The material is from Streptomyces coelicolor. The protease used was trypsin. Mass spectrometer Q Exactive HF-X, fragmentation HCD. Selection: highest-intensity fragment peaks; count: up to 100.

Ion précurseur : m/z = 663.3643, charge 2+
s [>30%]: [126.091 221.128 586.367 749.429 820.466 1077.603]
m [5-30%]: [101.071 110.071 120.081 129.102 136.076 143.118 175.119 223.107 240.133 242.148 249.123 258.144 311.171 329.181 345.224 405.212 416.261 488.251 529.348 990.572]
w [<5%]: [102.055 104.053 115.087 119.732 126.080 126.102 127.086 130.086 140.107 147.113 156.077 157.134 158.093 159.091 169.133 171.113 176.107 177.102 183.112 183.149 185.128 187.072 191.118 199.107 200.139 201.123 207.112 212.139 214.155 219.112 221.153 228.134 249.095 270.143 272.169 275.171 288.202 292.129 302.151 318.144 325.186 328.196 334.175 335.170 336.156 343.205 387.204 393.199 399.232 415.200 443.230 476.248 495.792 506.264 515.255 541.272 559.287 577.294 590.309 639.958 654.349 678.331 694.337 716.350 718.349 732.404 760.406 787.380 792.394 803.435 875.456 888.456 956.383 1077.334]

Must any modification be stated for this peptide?
Yes. On the peptide: acetylation on K4.

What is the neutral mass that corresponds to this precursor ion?
It is 1324.714 Da, since (m/z − 1.00728) × 2 gives that value.

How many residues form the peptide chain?
12 residues.

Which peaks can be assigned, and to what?
* 120.081 = immonium F
* 126.091 = immonium K(ac)-17
* 136.076 = immonium Y
* 143.118 = immonium K(ac)
* 157.134 = int LA-28
* 158.093 = y1-17
* 171.113 = int GL
* 175.119 = y1
* 185.128 = int LA
* 214.155 = int K(+42.01)A-28
* 221.128 = a2
* 240.133 = int SK(+42.01)-18
* 242.148 = int K(+42.01)A
* 249.123 = b2
* 258.144 = int SK(+42.01)
* 288.202 = y2
* 292.129 = int AYG
* 311.171 = int SK(+42.01)A-18
* 318.144 = b3-18
* 328.196 = y3-17
* 329.181 = int SK(+42.01)A
* 334.175 = int YGL
* 336.156 = b3
* 345.224 = y3
* 387.204 = int FSK(+42.01)-18
* 399.232 = y4-17
* 405.212 = int FSK(+42.01)
* 416.261 = y4
* 476.248 = int FSK(+42.01)A
* 488.251 = b4-18
* 495.792 = y9^2+
* 506.264 = b4
* 529.348 = y5
* 559.287 = b5-18
* 577.294 = b5
* 586.367 = y6
* 732.404 = y7-17
* 749.429 = y7
* 803.435 = y8-17
* 820.466 = y8
* 990.572 = y9
* 1077.603 = y10

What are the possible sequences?
TFSK(+42.01)AYGLAGLR
Confidence in the match: 0.99
Other candidates: n/a

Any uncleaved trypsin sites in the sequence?
Zero missed sites.